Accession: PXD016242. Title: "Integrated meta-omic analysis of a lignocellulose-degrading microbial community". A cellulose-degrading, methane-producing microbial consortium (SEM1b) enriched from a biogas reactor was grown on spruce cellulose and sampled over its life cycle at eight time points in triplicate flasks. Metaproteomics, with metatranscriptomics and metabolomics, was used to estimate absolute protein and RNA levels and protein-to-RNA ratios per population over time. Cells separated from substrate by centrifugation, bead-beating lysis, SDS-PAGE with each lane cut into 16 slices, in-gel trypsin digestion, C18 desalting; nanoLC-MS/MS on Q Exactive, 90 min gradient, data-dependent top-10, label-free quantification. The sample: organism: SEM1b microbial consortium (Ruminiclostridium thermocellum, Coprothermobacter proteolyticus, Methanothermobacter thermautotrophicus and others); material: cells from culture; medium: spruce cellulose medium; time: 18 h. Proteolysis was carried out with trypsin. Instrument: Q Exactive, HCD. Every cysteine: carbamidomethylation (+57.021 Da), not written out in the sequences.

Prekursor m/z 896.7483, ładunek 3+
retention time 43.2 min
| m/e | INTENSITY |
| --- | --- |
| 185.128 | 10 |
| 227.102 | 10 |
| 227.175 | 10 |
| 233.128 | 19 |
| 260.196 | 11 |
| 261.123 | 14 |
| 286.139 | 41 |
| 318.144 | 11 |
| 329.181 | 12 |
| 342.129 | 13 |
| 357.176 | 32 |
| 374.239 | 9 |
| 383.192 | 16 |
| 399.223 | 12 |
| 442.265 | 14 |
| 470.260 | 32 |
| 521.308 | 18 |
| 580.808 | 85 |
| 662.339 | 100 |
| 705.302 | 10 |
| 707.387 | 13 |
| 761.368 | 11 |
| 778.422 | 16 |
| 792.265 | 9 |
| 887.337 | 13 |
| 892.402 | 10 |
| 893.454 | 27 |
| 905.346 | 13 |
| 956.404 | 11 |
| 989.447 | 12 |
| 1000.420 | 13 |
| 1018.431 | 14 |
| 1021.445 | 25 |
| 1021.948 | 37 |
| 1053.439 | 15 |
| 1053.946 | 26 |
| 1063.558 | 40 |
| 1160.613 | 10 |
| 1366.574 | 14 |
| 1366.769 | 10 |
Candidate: GDIIAIPEDMYSQWINHGFM[+31.9898]YR [low, 40%]
Neutral mass: 2687.223 Da
Ions assigned: 705.302 -> y5; 956.404 -> y7 +NH; 1053.439 -> y16(2+); 286.139 -> b3 +GDI; 399.223 -> b4 +I; 470.260 -> b5 +A; 442.265 -> a5; 1053.946 -> y16(2+)+i